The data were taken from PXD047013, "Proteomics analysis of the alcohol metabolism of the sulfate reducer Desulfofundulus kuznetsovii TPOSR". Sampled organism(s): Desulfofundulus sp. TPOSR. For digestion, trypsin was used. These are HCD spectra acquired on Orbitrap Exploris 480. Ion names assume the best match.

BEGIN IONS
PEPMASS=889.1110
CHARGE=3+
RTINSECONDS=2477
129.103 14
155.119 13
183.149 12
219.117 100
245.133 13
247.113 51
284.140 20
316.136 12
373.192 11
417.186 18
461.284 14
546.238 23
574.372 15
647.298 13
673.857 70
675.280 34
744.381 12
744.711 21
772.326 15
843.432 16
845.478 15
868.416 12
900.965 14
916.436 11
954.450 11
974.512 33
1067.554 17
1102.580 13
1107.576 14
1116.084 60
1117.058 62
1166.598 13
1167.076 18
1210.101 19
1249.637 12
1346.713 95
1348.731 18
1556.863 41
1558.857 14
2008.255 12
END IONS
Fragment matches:
y4 461.284
y5 +I 574.372
y8 +AAE 845.478
y9 +E 974.512
y10 +Q 1102.580
y11 +F 1249.637
y12 +P 1346.713
y12^2+ 673.857
y14 +PI 1556.863
y15^2+ +E 843.432
y16^2+ +D 900.965
y18^2+ +WF 1067.554
y20^2+ +TP 1166.598
y21^2+ +S 1210.101
b2 +M[Oxidation]V 247.113
y1-H2O 129.103
b3-H2O 316.136
b4-H2O 417.186
a2 219.117
internal PW 284.140
internal PWFD 546.238
internal PWFDE 675.280
First choice: M[Oxidation]VSTPWFDEPIPFQEAAEIGTRK (secure)
Chemical formula: C121H181N29O37S
Share of listed intensity explained: 66%
Backbone bonds with an ion: 13 of 22
Measured neutral mass: 2664.311 Da